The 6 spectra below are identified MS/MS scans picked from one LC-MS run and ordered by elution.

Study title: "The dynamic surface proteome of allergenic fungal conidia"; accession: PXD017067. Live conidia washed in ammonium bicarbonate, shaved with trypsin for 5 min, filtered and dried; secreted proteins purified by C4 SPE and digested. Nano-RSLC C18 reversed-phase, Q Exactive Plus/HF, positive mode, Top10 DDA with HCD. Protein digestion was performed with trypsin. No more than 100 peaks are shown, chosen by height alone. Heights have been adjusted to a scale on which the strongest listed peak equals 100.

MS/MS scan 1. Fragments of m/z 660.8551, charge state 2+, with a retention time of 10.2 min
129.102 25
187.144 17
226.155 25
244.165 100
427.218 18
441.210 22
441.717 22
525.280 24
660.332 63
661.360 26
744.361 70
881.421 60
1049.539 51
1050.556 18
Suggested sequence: TIGSRNDHPVPK [0.90]
Assigned peaks:
129.10 → y1-18
187.14 → a2
226.16 → y2-18
244.17 → y2
441.21 → b8^2+
525.28 → y9^2+
744.36 → b7
881.42 → b8
1049.54 → y9

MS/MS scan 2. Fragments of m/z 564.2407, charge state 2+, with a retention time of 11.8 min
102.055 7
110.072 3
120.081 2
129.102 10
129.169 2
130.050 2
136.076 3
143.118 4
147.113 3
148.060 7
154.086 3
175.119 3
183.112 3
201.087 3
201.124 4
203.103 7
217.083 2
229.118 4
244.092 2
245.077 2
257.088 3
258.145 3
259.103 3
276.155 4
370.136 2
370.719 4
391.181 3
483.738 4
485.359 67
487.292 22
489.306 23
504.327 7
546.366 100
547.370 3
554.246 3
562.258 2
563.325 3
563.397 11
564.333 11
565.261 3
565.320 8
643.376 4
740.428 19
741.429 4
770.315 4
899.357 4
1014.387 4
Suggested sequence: LDESEYDEK [0.90]
Assigned peaks:
102.06 → E immonium
129.10 → y1-18
136.08 → Y immonium
147.11 → y1
201.12 → a2
229.12 → b2
258.15 → y2-18
276.16 → y2
391.18 → y3
554.25 → y4
770.32 → y6
899.36 → y7
1014.39 → y8

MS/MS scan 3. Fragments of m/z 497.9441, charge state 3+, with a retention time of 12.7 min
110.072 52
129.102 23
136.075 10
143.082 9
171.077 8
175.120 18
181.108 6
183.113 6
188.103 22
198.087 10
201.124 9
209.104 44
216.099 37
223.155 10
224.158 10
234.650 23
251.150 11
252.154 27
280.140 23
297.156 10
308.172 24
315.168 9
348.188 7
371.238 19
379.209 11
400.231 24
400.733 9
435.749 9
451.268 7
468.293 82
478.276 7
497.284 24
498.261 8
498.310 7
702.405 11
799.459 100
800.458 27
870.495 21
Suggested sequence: NTVVAHAPPHPPVR [0.99]
Assigned peaks:
110.07 → H immonium
175.12 → y1
181.11 → internal AH-28
183.11 → internal TV-18
188.10 → a2
198.09 → b2-18
201.12 → internal TV
209.10 → internal AH
216.10 → b2
234.65 → y4^2+
280.14 → internal AHA
297.16 → b3-18
308.17 → internal VAH
315.17 → b3
371.24 → y3
379.21 → internal VAHA
400.23 → y7^2+
400.73 → y7^2+ 13C
435.75 → y8^2+
451.27 → y4-17
468.29 → y4
702.41 → y6
799.46 → y7
800.46 → y7 13C
870.50 → y8

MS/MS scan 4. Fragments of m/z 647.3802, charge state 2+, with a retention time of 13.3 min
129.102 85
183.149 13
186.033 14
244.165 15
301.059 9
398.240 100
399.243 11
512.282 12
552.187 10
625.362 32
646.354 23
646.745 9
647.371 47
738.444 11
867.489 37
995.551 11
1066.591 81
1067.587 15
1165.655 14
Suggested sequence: KVAQEIINPGPK [0.99]
Assigned peaks:
129.10 → y1-18
244.17 → y2
398.24 → y4
399.24 → y4 13C
512.28 → y5
625.36 → y6
738.44 → y7
867.49 → y8
995.55 → y9
1066.59 → y10
1067.59 → y10 13C
1165.66 → y11

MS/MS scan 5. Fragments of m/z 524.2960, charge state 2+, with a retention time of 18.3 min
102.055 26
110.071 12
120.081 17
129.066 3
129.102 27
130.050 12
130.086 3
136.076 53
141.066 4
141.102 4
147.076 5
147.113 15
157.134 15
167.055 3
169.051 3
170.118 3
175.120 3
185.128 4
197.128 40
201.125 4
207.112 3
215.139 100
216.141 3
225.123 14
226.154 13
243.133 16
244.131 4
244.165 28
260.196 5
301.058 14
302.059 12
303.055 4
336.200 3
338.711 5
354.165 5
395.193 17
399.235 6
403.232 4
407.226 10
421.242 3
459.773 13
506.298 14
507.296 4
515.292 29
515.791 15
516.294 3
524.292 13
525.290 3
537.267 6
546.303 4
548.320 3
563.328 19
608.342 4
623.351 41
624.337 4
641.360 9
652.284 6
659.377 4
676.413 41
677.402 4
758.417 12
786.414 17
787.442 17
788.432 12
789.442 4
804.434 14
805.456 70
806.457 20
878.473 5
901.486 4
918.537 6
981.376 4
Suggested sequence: ELELRYPK [0.99]
Assigned peaks:
102.06 → a1
129.10 → y1-18
130.09 → y1-17
136.08 → Y immonium
147.11 → y1
215.14 → a2
216.14 → a2 13C
225.12 → b2-18
226.15 → y2-18
243.13 → b2
244.17 → y2
338.71 → y5^2+
354.17 → b3-18
399.24 → internal ELR
403.23 → y6^2+
407.23 → y3
459.77 → y7^2+
515.29 → precursor-18^2+
515.79 → precursor-18^2+ 13C
516.29 → precursor-18^2+ 13C2
524.29 → precursor^2+
546.30 → y4-17
563.33 → y4
623.35 → b5-18
624.34 → b5-17
641.36 → b5
676.41 → y5
786.41 → b6-18
787.44 → y6-18
788.43 → y6-17
789.44 → y6-17 13C
805.46 → y6
806.46 → y6 13C
918.54 → y7

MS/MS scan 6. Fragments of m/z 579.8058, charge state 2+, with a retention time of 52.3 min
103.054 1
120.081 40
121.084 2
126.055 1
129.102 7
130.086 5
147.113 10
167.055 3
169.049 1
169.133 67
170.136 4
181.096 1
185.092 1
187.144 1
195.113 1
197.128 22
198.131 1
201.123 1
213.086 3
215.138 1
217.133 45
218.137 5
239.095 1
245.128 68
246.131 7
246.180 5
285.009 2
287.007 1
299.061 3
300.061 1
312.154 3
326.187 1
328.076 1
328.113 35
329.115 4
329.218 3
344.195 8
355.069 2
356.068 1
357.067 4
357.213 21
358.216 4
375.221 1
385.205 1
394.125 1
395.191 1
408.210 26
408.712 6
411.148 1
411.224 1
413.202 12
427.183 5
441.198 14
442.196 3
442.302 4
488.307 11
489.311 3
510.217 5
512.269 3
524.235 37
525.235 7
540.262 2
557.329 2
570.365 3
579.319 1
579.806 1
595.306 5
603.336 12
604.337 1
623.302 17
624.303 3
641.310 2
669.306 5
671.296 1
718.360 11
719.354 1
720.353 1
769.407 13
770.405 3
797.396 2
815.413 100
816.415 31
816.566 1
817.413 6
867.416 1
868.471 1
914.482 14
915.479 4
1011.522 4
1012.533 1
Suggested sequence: FPVDDPIVEK [0.85]; or FPVDDPIEVK [0.10]
These differ by one swap of neighbours.
Assigned peaks (first sequence):
120.08 → F immonium
121.08 → F immonium 13C
129.10 → y1-18
130.09 → y1-17
147.11 → y1
169.13 → internal PV-28
170.14 → internal PV-28 13C
185.09 → internal DP-28
197.13 → internal PV
198.13 → internal PV 13C
213.09 → internal DP
217.13 → a2
218.14 → a2 13C
245.13 → b2
246.13 → b2 13C
312.15 → internal PVD
326.19 → b3-18
328.11 → internal DDP
329.12 → internal DDP 13C
344.20 → b3
357.21 → y3-18
358.22 → y3-18 13C
375.22 → y3
408.21 → y7^2+
408.71 → y7^2+ 13C
427.18 → internal PVDD
441.20 → internal DDPI
488.31 → y4
489.31 → y4 13C
524.24 → internal PVDDP
525.24 → internal PVDDP 13C
579.81 → precursor^2+
671.30 → b6
797.40 → y7-18
815.41 → y7
816.42 → y7 13C
817.41 → y7 13C2
914.48 → y8
915.48 → y8 13C
1011.52 → y9
1012.53 → y9 13C